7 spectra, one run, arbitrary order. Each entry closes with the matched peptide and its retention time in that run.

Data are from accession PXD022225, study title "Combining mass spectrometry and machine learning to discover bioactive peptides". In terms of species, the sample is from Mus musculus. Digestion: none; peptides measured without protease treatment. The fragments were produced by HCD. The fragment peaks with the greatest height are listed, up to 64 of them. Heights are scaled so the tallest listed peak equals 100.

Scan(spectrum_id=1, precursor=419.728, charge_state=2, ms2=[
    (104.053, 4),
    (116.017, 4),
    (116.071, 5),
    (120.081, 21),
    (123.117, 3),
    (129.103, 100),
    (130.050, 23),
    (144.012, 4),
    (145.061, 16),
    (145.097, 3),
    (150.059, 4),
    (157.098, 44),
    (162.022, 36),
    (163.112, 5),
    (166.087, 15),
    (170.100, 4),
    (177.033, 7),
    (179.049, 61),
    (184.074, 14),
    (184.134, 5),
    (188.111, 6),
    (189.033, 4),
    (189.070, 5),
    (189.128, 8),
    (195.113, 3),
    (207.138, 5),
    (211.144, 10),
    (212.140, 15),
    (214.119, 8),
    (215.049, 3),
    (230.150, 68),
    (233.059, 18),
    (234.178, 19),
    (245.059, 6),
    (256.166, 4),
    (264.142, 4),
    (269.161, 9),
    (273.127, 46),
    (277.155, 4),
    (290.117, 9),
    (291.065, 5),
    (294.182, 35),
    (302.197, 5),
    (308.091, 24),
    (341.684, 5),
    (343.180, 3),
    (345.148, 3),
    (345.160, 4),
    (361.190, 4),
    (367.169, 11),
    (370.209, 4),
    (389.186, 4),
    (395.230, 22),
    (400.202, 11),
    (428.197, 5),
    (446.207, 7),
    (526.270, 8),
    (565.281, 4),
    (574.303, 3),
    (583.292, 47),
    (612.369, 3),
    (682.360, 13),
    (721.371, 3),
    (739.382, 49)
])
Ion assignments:
imm(M) 104.053
imm(F) 120.081
a2 129.103
b2 157.098
y1 166.087
GM internal 189.070
TK-H2O internal 212.140
GVG internal 214.119
TK internal 230.150
b3 256.166
y2-NH3 277.155
GMT internal 290.117
y2 294.182
y6(2+) 341.684
GVGM internal 345.160
y7-H2O(2+) 361.190
VGMT internal 389.186
y3 395.230
y4 526.270
y5-H2O 565.281
y5 583.292
y6 682.360
y7-H2O 721.371
y7 739.382
Best candidate: VGVGMTKF
Assignment confidence: high, 99%
RT (min): 36.6

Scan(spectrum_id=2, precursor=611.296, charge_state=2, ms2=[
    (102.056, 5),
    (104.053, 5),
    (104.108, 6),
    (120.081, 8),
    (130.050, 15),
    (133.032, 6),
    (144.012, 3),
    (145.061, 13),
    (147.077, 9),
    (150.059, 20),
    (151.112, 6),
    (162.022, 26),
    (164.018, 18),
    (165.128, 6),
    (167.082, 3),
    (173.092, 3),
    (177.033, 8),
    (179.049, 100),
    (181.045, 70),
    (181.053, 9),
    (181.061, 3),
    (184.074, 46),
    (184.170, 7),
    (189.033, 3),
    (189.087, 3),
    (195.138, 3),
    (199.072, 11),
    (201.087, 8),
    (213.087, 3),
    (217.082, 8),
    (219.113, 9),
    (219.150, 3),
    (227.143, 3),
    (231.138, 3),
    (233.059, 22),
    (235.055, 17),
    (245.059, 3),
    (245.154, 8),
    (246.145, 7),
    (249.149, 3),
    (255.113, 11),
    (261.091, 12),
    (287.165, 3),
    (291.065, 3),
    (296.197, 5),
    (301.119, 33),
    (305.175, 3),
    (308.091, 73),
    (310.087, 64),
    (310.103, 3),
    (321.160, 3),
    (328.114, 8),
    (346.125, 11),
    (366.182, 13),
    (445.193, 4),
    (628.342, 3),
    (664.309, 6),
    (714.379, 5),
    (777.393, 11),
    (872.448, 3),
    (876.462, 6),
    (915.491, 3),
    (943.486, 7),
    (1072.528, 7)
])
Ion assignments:
a1 102.056
imm(M) 104.053
b1 130.050
y1 150.059
a2 189.087
b2-H2O 199.072
b2 217.082
y2-H2O 261.091
b3-H2O 328.114
b3 346.125
b4 445.193
y6 664.309
b6 714.379
y7 777.393
b8 872.448
y8 876.462
a9 915.491
b9 943.486
b10 1072.528
Best candidate: (+42.01)-SSEVIRGTAEM
Assignment confidence: high, 99%
RT (min): 46.3

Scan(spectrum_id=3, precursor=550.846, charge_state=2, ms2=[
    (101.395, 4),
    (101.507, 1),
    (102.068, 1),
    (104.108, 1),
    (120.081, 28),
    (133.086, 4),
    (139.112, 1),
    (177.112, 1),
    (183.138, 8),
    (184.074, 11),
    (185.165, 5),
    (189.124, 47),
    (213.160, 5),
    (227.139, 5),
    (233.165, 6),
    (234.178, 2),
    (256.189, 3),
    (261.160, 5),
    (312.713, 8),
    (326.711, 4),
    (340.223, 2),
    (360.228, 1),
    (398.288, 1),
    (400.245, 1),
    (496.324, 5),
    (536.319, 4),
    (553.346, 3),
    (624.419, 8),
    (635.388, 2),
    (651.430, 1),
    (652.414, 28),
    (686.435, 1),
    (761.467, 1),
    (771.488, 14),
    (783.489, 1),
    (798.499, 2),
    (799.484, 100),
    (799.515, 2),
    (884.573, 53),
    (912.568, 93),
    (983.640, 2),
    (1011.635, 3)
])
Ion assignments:
imm(F) 120.081
IV-CO internal 185.165
y2 189.124
IV internal 213.160
b2 227.139
FI-CO internal 233.165
FI internal 261.160
b6(2+) 326.711
b3 340.223
VFI internal 360.228
b7(2+) 400.245
b4 496.324
b5-NH3 536.319
b5 553.346
a6 624.419
b6-NH3 635.388
b6 652.414
y7 761.467
a7 771.488
b7 799.484
a8 884.573
b8 912.568
a9 983.640
b9 1011.635
Best candidate: (+42.01)-ALLRGVFIVA
Assignment confidence: high, 99%
RT (min): 120.3

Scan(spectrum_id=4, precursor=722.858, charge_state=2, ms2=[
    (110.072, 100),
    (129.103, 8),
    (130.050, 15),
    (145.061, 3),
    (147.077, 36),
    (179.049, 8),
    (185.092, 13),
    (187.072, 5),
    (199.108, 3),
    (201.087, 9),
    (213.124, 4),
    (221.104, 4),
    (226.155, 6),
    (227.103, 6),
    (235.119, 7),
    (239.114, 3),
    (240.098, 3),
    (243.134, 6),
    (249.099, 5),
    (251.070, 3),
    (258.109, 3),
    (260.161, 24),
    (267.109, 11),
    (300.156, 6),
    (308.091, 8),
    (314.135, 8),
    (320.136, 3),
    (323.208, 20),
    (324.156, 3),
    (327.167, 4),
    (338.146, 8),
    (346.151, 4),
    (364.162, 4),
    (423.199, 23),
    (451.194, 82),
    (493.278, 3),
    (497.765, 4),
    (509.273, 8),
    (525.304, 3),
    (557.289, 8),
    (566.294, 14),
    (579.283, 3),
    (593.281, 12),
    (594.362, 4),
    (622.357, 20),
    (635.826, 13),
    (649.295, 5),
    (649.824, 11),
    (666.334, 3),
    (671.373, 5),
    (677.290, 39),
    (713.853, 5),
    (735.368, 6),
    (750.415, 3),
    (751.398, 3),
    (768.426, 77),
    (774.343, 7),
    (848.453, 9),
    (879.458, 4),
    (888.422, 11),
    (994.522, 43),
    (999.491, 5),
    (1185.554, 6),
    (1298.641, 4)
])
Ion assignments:
imm(H) 110.072
y1-NH3 130.050
y1 147.077
b2 185.092
GE internal 187.072
PE-CO internal 199.108
AE internal 201.087
PK internal 226.155
PE internal 227.103
HP internal 235.119
EH-CO internal 239.114
y2-NH3 243.134
EH-H2O internal 249.099
y2 260.161
EH internal 267.109
GEL internal 300.156
b3 314.135
AEH-H2O internal 320.136
PPK internal 323.208
PEP internal 324.156
AEH internal 338.146
EHP-H2O internal 346.151
EHP internal 364.162
a4 423.199
b4 451.194
y9(2+) 497.765
PPKGE internal 509.273
PKGEL internal 525.304
y5-NH3 557.289
y10(2+) 566.294
b11(2+) 593.281
PPKGEL internal 622.357
a6 649.295
b12(2+) 649.824
y12(2+) 666.334
y6 671.373
b6 677.290
prec-H2O(2+) 713.853
y7-H2O 750.415
y7-NH3 751.398
y7 768.426
b7 774.343
y8-H2O 879.458
y9 994.522
b9 999.491
b11 1185.554
b12 1298.641
Best candidate: (+42.01)-AAEHPEPPKGELQ
Assignment confidence: high, 99%
RT (min): 24.1

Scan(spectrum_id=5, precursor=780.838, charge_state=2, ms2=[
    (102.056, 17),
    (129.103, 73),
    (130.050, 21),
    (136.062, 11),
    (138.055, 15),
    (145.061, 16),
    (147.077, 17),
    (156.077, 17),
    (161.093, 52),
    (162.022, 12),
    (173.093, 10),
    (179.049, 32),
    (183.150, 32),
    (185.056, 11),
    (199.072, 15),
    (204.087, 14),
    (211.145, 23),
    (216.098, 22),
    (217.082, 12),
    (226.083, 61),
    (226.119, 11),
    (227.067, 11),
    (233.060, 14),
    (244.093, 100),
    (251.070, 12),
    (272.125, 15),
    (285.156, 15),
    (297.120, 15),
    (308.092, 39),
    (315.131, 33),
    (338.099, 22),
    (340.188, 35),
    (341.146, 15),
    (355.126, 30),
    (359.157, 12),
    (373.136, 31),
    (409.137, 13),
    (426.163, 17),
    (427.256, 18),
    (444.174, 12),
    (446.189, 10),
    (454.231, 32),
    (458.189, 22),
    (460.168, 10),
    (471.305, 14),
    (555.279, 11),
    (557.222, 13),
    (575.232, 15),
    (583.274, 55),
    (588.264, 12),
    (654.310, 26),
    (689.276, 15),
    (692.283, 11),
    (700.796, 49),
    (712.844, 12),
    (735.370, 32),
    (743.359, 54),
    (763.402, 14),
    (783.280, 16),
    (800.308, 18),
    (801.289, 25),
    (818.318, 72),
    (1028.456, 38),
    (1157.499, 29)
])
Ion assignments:
imm(E) 102.056
y2 161.093
y3-H2O 272.125
NEA-H2O internal 297.120
NEA internal 315.131
EPI internal 340.188
b3-H2O 341.146
ENE-H2O internal 355.126
b3 359.157
ENE internal 373.136
ENEA internal 444.174
b4 446.189
NEPI internal 454.231
b8(2+) 458.189
SENE internal 460.168
b5-H2O 557.222
b5 575.232
PIENE internal 583.274
PIENEA internal 654.310
b6 689.276
b12-NH3(2+) 692.283
b12(2+) 700.796
y7 743.359
b7-H2O 800.308
b7-NH3 801.289
b7 818.318
b9 1028.456
b10 1157.499
Best candidate: DDKSENEPIENEAA
Assignment confidence: high, 99%
RT (min): 17.5

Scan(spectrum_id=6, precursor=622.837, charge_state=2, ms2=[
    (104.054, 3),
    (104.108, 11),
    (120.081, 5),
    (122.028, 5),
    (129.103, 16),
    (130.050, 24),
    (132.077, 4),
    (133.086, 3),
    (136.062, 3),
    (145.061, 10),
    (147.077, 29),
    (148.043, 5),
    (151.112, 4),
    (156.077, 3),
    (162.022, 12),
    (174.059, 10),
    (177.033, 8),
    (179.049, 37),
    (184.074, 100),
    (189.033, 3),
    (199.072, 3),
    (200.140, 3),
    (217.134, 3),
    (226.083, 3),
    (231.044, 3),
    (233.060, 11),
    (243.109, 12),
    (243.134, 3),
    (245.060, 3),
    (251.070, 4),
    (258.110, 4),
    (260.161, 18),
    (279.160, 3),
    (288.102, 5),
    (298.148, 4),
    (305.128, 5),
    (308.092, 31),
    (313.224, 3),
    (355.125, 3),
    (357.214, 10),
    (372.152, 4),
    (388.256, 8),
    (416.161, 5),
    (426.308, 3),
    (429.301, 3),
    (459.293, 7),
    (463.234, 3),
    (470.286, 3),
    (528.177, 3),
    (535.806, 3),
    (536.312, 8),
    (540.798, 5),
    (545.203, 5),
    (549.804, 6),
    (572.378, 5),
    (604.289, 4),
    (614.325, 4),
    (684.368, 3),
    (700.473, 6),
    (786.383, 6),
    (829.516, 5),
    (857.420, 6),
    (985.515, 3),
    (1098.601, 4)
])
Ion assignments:
imm(M) 104.054
y1-NH3 130.050
y1 147.077
b1 174.059
y2-NH3 243.134
y2 260.161
b2 288.102
KLA internal 313.224
NQE internal 372.152
y3 388.256
b3 416.161
LAKL internal 426.308
y4 459.293
y8-H2O(2+) 470.286
b4-NH3 528.177
y9(2+) 536.312
b9-H2O(2+) 540.798
b4 545.203
b9(2+) 549.804
y5 572.378
prec-NH3(2+) 614.325
y6 700.473
b6 786.383
y7 829.516
b7 857.420
b8 985.515
b9 1098.601
Best candidate: (+42.01)-MNQEKLAKLQ
Assignment confidence: high, 99%
RT (min): 69.4

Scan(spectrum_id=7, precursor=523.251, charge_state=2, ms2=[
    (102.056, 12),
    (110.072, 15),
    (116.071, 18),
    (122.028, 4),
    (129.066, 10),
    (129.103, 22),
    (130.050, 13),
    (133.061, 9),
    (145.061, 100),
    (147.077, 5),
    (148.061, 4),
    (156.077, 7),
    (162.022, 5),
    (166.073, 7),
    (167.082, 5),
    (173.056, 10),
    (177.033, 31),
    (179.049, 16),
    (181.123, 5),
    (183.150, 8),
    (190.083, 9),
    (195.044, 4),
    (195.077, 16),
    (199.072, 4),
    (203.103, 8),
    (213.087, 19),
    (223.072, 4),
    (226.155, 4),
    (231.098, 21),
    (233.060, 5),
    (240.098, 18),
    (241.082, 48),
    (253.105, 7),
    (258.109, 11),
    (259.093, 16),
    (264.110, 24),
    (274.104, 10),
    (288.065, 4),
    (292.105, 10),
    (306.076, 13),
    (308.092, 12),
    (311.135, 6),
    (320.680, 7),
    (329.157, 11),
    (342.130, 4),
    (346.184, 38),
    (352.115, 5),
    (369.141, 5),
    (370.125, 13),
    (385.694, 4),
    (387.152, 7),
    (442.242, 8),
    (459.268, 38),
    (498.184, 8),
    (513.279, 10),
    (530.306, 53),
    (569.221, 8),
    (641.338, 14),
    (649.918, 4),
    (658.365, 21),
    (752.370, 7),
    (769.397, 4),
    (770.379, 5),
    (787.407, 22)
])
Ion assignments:
a1 102.056
y1 133.061
y2-NH3 173.056
y2 190.083
a2 231.098
EQ-H2O internal 240.098
b2-H2O 241.082
EQ internal 258.109
b2 259.093
y3-NH3 329.157
y3 346.184
EEQ-H2O internal 369.141
b3-H2O 370.125
y7-NH3(2+) 385.694
EEQ internal 387.152
y4-NH3 442.242
y4 459.268
b4-H2O 498.184
y5-NH3 513.279
y5 530.306
b5-H2O 569.221
y6-NH3 641.338
y6 658.365
y7-H2O 769.397
y7-NH3 770.379
y7 787.407
Best candidate: EEEQALRGN
Assignment confidence: high, 99%
RT (min): 8.5